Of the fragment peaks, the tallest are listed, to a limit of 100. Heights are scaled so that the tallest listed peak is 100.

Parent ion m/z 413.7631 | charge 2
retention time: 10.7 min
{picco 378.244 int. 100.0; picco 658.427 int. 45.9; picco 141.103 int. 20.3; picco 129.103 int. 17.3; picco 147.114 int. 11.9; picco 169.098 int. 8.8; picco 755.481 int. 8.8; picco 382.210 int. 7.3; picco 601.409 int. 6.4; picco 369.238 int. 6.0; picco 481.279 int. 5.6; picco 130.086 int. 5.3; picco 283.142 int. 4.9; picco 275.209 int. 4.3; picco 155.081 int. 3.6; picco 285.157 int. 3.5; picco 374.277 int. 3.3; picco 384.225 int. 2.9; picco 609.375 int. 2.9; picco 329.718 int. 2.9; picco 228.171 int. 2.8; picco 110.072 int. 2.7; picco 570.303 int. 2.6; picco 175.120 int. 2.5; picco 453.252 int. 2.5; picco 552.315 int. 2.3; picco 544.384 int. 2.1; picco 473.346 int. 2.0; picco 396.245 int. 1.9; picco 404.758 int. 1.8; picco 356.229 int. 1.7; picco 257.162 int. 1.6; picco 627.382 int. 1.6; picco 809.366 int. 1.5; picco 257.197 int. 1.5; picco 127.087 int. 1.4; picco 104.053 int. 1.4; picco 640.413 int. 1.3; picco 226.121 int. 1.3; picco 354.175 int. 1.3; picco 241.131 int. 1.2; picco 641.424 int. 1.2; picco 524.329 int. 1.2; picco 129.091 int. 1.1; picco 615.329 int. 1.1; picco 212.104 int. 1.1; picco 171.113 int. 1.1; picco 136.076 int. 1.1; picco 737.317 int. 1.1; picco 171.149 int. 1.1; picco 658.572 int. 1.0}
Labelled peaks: 147.114 (y1 +K), 275.209 (y2 +K), 374.277 (y3 +V), 473.346 (y4 +V), 544.384 (y5 +A), 601.409 (y6 +G), 658.427 (y7 +G), 329.718 (y7^2), 755.481 (y8 +P), 378.244 (y8^2), 169.098 (b2 +AP), 226.121 (b3 +G), 283.142 (b4 +G), 354.175 (b5 +A), 453.252 (b6 +V), 552.315 (b7 +V), 129.103 (y1-H2O), 130.086 (y1-NH3), 257.197 (y2-H2O), 141.103 (a2), 404.758 (prec-H2O^2), 127.087 (int PG-CO), 155.081 (int PG), 171.113 (int AV), 212.104 (int PGG), 228.171 (int VK), 285.157 (int GGAV), 382.210 (int PGGAV), 481.279 (int PGGAVV)
Possible sequences:
1) APGGAVVKK | confident, 99%
Mods: none | Elemental formula: C37H67N11O10 | Mass error: +5.3 ppm | Matched intensity: 87% | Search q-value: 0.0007 | Observed mass: 825.512 Da

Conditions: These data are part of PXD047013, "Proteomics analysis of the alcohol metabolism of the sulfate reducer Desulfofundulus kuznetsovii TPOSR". Biological source: Desulfofundulus sp. TPOSR. Sample conditions: strain: TPOSR (DSM 110707); genome: GCF_011393055.1; material: cells; treatment: lactate (20 mM) as electron donor; time: mid-exponential phase. Protease: trypsin. The measurements used Orbitrap Exploris 480 as the mass spectrometer and HCD for fragmentation.